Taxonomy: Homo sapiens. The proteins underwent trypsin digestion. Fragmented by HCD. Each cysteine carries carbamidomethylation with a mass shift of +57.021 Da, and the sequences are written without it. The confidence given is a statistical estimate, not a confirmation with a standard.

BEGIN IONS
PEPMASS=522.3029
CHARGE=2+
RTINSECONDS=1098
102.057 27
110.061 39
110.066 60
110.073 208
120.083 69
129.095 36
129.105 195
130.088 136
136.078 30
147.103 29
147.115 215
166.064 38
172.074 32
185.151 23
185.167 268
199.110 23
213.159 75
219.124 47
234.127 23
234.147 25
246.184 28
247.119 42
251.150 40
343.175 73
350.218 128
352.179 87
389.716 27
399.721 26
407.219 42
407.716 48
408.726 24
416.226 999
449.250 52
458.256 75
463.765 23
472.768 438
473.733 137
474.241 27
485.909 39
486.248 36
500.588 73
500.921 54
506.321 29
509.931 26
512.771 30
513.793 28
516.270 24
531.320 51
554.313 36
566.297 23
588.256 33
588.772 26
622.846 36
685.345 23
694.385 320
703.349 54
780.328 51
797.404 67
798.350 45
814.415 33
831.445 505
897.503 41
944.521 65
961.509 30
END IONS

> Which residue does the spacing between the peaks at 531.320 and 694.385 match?
With a residue mass of 163.063, tyrosine (Y) matches the gap of 163.065.

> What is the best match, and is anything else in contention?
#1 VLHYRIDK - 99%

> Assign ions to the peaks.
416.23,y6++
831.45,y6
472.77,y7++
694.39,y5
110.07,immonium H
350.22,b3
213.16,b2
944.52,y7
449.25,b7++
531.32,y4
407.72,y6-NH3++
407.22,y6-H2O++
251.15,int(LH)
814.42,y6-NH3
513.79,p-NH3++
463.77,y7-H2O++